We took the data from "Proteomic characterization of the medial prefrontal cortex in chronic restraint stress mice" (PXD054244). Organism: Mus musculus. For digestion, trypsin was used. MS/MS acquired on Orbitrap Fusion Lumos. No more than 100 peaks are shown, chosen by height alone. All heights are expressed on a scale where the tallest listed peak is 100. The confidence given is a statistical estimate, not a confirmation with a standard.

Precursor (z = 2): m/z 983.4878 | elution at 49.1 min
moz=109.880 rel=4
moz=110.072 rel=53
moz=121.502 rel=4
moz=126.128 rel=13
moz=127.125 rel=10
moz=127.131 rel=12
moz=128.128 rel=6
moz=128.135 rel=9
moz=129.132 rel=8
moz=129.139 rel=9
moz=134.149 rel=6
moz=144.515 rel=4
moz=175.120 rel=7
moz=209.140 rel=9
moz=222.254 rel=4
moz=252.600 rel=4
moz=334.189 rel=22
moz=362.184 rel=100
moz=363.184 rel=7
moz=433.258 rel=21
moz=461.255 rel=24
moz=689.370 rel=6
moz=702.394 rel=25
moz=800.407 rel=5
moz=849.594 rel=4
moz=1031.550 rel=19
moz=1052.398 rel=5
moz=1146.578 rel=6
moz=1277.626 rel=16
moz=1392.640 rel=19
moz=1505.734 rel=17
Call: Q[-17.0265]IHVIDMDTIDVSNLNR
Confidence in the match: 0.70
Interpreted peaks:
| m/z | ion |
|---|---|
| 175.120 | y(1)+ |
| 702.394 | y(6)+ |
| 1031.550 | y(9)+ |
| 1146.578 | y(10)+ |
| 1277.626 | y(11)+ |
| 1392.640 | y(12)+ |
| 1505.734 | y(13)+ |
| 362.184 | b(3)+ |
| 461.255 | b(4)+ |
| 689.370 | b(6)+ |
| 334.189 | a(3)+ |
| 433.258 | a(4)+ |
| 110.072 | imm H |
| 363.184 | b(3)+ isotope |